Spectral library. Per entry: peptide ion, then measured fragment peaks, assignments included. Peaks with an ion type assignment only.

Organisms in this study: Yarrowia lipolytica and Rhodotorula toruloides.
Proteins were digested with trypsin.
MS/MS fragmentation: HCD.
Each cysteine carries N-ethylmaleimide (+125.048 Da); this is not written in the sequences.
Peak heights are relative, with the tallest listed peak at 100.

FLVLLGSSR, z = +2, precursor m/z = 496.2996
120.080 33 F immonium
175.119 16 y1
233.165 78 a2
261.160 70 b2
349.182 5 y3
360.228 31 b3
406.205 59 y4
445.318 5 a4
473.311 13 b4
519.289 61 y5
632.373 90 y6
731.440 100 y7
Confidence: very high